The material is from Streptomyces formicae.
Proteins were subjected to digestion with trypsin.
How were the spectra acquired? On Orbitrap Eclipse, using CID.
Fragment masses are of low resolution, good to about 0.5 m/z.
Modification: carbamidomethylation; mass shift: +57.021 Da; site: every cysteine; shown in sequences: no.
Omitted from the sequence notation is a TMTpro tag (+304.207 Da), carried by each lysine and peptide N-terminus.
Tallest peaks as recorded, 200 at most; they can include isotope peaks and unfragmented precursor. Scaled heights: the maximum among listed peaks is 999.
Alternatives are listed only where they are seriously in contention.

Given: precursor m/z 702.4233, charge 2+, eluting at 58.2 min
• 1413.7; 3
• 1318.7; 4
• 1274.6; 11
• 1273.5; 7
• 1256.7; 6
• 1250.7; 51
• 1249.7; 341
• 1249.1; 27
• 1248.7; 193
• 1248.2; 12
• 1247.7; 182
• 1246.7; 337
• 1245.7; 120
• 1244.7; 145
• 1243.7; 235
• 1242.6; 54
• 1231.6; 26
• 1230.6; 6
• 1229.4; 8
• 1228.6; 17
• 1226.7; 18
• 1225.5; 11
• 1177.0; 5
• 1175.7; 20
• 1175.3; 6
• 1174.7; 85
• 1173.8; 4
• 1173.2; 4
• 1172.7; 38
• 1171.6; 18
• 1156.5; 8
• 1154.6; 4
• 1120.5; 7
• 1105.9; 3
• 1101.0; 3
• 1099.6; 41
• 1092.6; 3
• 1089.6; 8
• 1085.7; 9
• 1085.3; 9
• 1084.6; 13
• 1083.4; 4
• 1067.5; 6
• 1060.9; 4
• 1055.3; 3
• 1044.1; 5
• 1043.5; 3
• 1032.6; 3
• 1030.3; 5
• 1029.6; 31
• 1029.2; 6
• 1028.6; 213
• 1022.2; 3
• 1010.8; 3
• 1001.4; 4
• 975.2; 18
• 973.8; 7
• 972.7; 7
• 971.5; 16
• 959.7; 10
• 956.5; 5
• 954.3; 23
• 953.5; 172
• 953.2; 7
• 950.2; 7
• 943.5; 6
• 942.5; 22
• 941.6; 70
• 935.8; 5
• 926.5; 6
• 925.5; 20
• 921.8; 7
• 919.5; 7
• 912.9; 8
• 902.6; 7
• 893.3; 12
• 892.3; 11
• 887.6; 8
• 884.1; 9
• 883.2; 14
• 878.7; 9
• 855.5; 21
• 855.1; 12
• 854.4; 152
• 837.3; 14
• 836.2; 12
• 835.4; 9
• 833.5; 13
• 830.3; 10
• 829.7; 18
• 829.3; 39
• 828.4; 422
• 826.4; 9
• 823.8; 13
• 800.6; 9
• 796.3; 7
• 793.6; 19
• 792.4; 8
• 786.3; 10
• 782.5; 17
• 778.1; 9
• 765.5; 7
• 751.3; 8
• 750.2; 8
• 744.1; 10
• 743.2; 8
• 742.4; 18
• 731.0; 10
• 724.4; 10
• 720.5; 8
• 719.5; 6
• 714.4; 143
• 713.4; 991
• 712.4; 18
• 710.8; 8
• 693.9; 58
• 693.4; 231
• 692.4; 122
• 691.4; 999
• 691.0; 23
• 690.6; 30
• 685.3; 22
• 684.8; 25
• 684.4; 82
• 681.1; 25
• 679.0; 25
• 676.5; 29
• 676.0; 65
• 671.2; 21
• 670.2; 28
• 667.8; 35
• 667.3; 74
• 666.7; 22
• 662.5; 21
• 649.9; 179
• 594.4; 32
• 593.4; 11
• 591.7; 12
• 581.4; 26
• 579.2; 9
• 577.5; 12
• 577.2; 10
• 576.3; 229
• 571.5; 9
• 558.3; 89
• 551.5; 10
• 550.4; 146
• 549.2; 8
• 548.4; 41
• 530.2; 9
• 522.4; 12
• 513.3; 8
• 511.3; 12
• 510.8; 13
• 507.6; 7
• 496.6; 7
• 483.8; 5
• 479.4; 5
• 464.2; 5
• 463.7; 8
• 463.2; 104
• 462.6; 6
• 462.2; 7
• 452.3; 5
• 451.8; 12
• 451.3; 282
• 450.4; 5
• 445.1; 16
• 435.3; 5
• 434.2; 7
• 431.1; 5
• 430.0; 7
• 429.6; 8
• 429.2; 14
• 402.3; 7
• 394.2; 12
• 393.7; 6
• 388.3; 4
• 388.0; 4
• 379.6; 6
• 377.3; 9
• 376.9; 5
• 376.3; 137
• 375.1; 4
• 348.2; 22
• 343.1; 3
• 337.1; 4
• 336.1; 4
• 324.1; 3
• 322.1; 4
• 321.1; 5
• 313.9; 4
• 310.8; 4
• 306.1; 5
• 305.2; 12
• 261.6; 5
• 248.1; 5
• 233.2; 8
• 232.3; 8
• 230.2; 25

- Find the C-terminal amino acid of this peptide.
  Lysine, i.e. K.

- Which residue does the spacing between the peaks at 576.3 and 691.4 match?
  Spacing 115.1 -> aspartate (D), residue mass 115.0.

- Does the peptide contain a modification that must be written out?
  No, there is none to report.

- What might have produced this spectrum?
  ASIDYVK
Posterior probability: 0.99

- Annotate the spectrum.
  a1 348.2
b1 376.3
y1 451.3
b2 463.2
a3 548.4
y2 550.4
y2 13C 551.5
b3-H2O 558.3
b3 576.3
b3 13C 577.2
b4 691.4
b4 13C 692.4
precursor-H2O++ 693.4
y3 713.4
y3 13C 714.4
y4 828.4
y4 13C 829.3
b5 854.4
y5 941.6
y5 13C 942.5
b6 953.5
b6 13C 954.3
y6 1028.6